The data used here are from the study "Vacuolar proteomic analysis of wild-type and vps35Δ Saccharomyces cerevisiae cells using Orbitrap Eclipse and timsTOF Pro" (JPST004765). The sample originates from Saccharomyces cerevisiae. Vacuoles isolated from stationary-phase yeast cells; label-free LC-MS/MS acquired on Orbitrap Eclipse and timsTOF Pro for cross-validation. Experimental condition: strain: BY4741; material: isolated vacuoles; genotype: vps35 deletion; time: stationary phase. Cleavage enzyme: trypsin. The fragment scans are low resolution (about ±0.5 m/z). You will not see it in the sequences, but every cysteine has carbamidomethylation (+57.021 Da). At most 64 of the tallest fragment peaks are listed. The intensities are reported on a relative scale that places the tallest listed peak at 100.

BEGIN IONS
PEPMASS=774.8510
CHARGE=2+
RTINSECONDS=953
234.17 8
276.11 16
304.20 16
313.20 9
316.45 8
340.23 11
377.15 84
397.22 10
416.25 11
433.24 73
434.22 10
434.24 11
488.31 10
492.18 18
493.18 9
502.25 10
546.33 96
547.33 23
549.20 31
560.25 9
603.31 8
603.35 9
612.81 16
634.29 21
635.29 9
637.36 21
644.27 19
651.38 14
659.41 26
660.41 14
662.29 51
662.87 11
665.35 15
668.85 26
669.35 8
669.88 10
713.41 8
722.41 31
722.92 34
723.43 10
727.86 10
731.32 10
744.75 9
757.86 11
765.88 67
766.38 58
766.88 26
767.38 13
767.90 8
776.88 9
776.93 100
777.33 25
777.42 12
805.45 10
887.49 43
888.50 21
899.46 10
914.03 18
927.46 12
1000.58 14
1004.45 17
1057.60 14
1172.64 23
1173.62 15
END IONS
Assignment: CDTDGLNNIIEER
Assignment confidence: 99%
Modifications: only the fixed ones | Formula: C61H101N19O26S | Mass error: -0.7 ppm | Source protein: Histone deacetylase HDA1 (HDA1, P53973) | Location: 675-687 | Measured neutral mass: 1547.687 Da
Interpreted peaks:
304.20 → y_2
433.24 → y_3
546.33 → y_4
659.41 → y_5
887.49 → y_7
1000.58 → y_8
1057.60 → y_9
1172.64 → y_10
637.36 → y_11^2
276.11 → b_2
377.15 → b_3
492.18 → b_4
549.20 → b_5
662.29 → b_6
416.25 → y_3-17
644.27 → b_6-18
634.29 → a_6
765.88 → p-18^2
434.22 → y_3 M+1
547.33 → y_4 M+1
660.41 → y_5 M+1
888.50 → y_7 M+1
1173.62 → y_10 M+1